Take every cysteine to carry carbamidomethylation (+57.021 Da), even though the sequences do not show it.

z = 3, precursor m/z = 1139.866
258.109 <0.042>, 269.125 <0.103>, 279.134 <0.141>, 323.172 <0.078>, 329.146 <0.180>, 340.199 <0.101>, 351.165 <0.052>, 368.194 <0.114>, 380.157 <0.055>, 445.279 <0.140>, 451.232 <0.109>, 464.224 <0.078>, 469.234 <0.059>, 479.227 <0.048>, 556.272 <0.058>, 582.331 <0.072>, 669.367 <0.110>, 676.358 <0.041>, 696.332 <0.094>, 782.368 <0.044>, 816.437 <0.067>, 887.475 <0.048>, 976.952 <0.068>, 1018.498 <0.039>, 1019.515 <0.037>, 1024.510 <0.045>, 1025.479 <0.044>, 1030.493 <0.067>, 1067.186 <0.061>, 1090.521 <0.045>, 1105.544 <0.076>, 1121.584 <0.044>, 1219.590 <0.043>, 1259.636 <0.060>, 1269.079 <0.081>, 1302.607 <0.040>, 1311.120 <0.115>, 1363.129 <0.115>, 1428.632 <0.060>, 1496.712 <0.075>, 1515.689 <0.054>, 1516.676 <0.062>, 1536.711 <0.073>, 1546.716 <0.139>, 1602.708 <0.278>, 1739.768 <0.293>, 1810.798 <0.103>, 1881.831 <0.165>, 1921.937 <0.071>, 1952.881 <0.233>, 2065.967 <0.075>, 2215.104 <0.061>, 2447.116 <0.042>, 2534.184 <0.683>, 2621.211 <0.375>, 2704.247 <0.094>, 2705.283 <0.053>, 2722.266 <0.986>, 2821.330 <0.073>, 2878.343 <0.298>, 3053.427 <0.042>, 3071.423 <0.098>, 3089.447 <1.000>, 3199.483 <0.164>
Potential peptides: {"AEQPNGVTSPEELIAAAHSSCYSMAFSHGLAGK": 0.99}
Bond coverage: 21 of 32
From protein: Peroxiredoxin OsmC (osmC, A0ABY3Z6D7)
Location: 40-72
Neutral mass: 3416.576 Da
Order not fixed by the main ion series: A1-Q3, P10-L13, C21-Y22, S23-M24, G29-K33
Peak identities: y5+ = 445.279 | y6+ +H = 582.331 | y7+ +S = 669.367 | y8+ +F = 816.437 | y9+ +A = 887.475 | y11+ +SM = 1105.544 | y13+ +CY = 1428.632 | y14+ +S = 1515.689 | y15+ +S = 1602.708 | y16+ +H = 1739.768 | y17+ +A = 1810.798 | y18+ +A = 1881.831 | y19+ +A = 1952.881 | y19++ = 976.952 | y20+ +I = 2065.967 | y24+ = 2534.184 | y25+ +S = 2621.211 | y25++ = 1311.120 | y26+ +T = 2722.266 | y27+ +V = 2821.330 | y28+ +G = 2878.343 | y29++ +N = 1496.712 | y30+ +P = 3089.447 | y30+++ = 1030.493 | b3+ +AEQ = 329.146 | b7+ = 696.332 | y25-NH3++ = 1302.607 | y26-H2O+ = 2704.247 | y30-H2O+ = 3071.423 | y30-NH3++ = 1536.711 | y31-H2O+ = 3199.483 | int. EQ = 258.109 | int. PNG = 269.125 | int. PNGV = 368.194 | int. PNGVTS = 556.272

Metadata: The sample was prepared from Streptomyces rimosus subsp. rimosus. Sample conditions: material: cells. The protease used was trypsin. MS used: Q Exactive HF. Note that fragments of known charge are reported as if singly charged.